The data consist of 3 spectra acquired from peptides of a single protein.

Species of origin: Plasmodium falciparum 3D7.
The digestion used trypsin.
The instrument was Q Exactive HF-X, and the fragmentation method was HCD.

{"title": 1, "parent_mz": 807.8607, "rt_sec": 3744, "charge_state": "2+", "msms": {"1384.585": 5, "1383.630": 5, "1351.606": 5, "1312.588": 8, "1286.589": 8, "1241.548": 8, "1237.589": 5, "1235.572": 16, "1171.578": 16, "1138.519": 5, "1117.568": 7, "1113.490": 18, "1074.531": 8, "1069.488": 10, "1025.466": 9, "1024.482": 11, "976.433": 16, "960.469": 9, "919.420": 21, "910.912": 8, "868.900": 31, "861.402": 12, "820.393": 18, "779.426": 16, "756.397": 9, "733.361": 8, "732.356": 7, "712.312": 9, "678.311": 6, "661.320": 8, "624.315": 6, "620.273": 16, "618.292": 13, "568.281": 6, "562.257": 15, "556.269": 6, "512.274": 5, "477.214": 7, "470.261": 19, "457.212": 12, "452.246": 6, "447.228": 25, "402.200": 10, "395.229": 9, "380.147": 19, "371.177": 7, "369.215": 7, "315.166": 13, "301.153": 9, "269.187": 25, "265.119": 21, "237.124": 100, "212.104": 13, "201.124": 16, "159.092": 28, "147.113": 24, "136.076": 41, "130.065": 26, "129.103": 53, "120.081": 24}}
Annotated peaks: 120.081 -> imm. F, 129.103 -> y1-H2O, 136.076 -> imm. Y, 147.113 -> y1, 237.124 -> a2, 265.119 -> b2, 380.147 -> b3, 457.212 -> y3, 618.292 -> y10++, 620.273 -> y4, 733.361 -> y5, 756.397 -> y6-CH4SO, 820.393 -> y6, 1024.482 -> y8, 1074.531 -> y9-CH4SO, 1138.519 -> y9, 1171.578 -> y10-CH4SO, 1235.572 -> y10
First choice: TYDPNGFSLYYM[Oxidation]K
ID confidence: 99%

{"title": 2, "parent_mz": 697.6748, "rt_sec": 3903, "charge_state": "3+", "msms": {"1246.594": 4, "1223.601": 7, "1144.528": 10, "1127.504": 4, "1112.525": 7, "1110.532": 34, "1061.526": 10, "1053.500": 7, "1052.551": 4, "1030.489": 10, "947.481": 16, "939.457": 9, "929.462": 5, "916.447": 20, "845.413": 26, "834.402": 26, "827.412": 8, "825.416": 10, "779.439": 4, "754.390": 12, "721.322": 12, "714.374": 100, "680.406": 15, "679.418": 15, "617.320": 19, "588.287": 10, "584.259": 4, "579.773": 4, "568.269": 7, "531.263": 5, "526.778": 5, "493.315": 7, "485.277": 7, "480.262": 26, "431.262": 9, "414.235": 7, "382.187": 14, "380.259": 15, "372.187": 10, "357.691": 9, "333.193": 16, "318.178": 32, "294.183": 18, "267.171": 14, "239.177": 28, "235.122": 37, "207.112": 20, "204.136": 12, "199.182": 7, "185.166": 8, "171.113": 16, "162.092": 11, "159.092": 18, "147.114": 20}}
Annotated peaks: 147.114 -> y1, 159.092 -> imm. W, 207.112 -> a2, 333.193 -> y2, 357.691 -> y5++, 372.187 -> int. NEK, 382.187 -> int. PHF, 480.262 -> y3, 531.263 -> b9++, 568.269 -> int. PHFW, 579.773 -> b10-NH3++, 588.287 -> b10++, 617.320 -> y4, 714.374 -> y5, 721.322 -> b6, 834.402 -> b7, 845.413 -> y6, 916.447 -> y7, 929.462 -> b8-H2O, 947.481 -> b8, 1030.489 -> y8, 1061.526 -> b9, 1127.504 -> y9-NH3, 1144.528 -> y9, 1246.594 -> b11
First choice: FSNEKDLLNNAMPHFWK
ID confidence: 99%

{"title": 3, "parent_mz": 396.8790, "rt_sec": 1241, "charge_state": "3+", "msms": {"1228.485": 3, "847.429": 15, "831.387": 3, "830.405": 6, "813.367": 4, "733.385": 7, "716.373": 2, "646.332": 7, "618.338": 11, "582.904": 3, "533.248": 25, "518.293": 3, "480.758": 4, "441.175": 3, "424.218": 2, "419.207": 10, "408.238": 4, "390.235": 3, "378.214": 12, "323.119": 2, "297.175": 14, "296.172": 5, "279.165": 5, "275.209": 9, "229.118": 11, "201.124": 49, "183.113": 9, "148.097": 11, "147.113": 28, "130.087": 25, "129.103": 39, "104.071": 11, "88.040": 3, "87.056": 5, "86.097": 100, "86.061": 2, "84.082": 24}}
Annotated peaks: 84.082 -> imm. K-NH3, 86.097 -> imm. L/I, 87.056 -> imm. N, 88.040 -> imm. D, 129.103 -> y1-H2O, 130.087 -> y1-NH3, 147.113 -> y1, 201.124 -> a2, 229.118 -> b2, 275.209 -> y2, 390.235 -> y3, 424.218 -> y7++, 480.758 -> y8++, 518.293 -> y4, 733.385 -> y6, 830.405 -> y7-NH3, 847.429 -> y7
First choice: LDINNTQDKK
ID confidence: 99%

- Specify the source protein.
  Elongation factor 1-gamma, putative (PF3D7_1338300, A0A5K1K967).

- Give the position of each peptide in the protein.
  FSNEKDLLNNAMPHFWK (272-288), TYDPNGFSLYYMK (289-301), LDINNTQDKK (378-387).

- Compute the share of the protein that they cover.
  Sequence coverage is 10% (40 of 411 residues).